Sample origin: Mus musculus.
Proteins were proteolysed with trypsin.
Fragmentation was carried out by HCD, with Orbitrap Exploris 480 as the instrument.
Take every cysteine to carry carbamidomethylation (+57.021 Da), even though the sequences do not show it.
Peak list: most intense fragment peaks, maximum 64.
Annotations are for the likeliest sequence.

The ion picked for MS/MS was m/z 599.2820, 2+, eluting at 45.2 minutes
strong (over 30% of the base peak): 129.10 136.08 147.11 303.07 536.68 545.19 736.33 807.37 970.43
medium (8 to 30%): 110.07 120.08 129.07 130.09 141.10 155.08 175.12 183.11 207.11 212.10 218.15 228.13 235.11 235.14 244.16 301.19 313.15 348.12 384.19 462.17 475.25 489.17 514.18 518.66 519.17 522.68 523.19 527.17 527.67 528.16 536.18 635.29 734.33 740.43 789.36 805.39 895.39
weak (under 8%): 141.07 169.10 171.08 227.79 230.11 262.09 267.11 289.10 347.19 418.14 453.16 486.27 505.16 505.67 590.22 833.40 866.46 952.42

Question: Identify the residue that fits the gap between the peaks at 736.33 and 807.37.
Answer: Gap: 71.04 | Match: alanine (A) | Residue mass: 71.04

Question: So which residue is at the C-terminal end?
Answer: It is lysine (K).

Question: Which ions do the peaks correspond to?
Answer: b2 129.07, y1-H2O 129.10, y1-NH3 130.09, Imm-Y 136.08, y1 147.11, y2 218.15, b3 228.13, y3 347.19, internal-CQE 418.14, y4 475.25, internal-CQEA 489.17, y5 635.29, y6 736.33, y7-H2O 789.36, y7 807.37, y8-H2O 952.42, y8 970.43

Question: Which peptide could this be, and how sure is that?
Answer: AGVYATCQEAK
Confidence in the match: near certain, 99%
Other possibilities: nothing close

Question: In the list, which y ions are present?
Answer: y1, y2, y3, y4, y5, y6, y7 and y8.

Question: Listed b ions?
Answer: b2 and b3.